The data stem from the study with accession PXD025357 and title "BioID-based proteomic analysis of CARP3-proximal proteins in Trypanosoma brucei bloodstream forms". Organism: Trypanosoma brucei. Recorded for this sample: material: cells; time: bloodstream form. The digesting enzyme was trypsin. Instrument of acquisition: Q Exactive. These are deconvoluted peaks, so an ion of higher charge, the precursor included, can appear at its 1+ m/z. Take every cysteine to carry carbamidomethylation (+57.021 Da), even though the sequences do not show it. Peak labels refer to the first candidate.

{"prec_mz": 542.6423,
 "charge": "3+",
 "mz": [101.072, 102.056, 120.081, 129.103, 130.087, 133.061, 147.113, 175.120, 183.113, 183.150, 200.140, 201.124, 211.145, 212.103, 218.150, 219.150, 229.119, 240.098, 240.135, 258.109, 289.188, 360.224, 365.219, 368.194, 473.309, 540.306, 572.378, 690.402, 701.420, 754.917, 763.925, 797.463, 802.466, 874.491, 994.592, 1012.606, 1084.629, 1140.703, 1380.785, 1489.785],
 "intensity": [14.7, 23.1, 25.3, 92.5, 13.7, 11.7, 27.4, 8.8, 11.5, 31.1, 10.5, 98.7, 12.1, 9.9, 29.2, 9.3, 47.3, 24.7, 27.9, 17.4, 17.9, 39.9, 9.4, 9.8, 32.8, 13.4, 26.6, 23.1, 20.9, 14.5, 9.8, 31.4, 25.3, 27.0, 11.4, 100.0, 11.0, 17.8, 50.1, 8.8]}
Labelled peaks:
* 147.113 = y_1+ +K
* 218.150 = y_2+ +A
* 289.188 = y_3+ +A
* 360.224 = y_4+ +A
* 473.309 = y_5+ +I
* 572.378 = y_6+ +V
* 701.420 = y_7+ +E
* 802.466 = y_8+ +T
* 1012.606 = y_10+ +PL
* 1140.703 = y_11+ +K
* 763.925 = y_14++ +EQE
* 229.119 = b_2+ +VE
* 129.103 = y_1-H2O+
* 130.087 = y_1-NH3+
* 200.140 = y_2-H2O+
* 994.592 = y_10-H2O+
* 1380.785 = y_13-NH3+
* 690.402 = y_13-H2O++
* 754.917 = y_14-H2O++
* 201.124 = a_2+
* 183.150 = internal-PL-CO
* 211.145 = internal-PL
* 240.098 = internal-EQ-H2O
* 258.109 = internal-EQ
* 540.306 = internal-PLTEV
* 101.072 = Q immonium
* 102.056 = E immonium
Candidate: VEQEKPLTEVIAAAK (99%)
Elemental formula: C72H124N18O24
Theoretical neutral mass: 1624.9036 Da
Mass error: +0.9 ppm
Intensity explained: 81%
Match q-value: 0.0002
Residues whose order the peaks leave open: Q3-E4, P6-L7